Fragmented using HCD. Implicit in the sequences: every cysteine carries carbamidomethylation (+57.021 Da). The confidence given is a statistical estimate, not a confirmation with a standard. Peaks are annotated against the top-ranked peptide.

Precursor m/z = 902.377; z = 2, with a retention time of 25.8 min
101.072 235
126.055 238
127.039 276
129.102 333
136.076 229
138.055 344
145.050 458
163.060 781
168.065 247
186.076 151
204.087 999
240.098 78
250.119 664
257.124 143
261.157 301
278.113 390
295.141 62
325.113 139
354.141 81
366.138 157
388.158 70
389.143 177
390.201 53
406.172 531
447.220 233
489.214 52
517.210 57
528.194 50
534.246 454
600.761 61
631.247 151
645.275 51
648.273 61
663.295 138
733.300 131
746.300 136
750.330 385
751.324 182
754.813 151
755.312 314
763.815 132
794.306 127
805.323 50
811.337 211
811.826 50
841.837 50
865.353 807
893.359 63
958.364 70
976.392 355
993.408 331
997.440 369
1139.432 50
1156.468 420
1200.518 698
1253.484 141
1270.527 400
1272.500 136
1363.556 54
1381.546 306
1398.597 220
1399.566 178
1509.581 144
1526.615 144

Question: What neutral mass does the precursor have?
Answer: 1802.739 Da, obtained as 2 × (m/z − 1.00728).

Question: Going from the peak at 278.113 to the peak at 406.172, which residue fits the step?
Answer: The match is glutamine (Q): gap 128.059, residue mass 128.059.

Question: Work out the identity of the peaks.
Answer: 261.16 y2 | 390.20 y3 | 447.22 y4 | 534.25 y5 | 663.30 y6 | 750.33 y7 | 865.35 y8 | 993.41 y9 | 1156.47 y10 | 1270.53 y11 | 1398.60 y12 | 1526.62 y13 | 763.82 y13(2+) | 278.11 b2 | 406.17 b3 | 648.27 b5 | 811.34 b6 | 645.28 y6-H2O | 733.30 y7-NH3 | 976.39 y9-NH3 | 1139.43 y10-NH3 | 1381.55 y12-NH3 | 1509.58 y13-NH3 | 754.81 y13-H2O(2+) | 755.31 y13-NH3(2+) | 388.16 b3-H2O | 389.14 b3-NH3 | 517.21 b4-NH3 | 631.25 b5-NH3 | 794.31 b6-NH3 | 1253.48 b10-NH3 | 250.12 a2 | 893.36 p-H2O(2+) | 257.12 internal-QQ | 101.07 Q immonium | 136.08 Y immonium

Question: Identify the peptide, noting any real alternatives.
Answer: NYQQNYQN[+0.9840]SESGEKN (prob. 99%)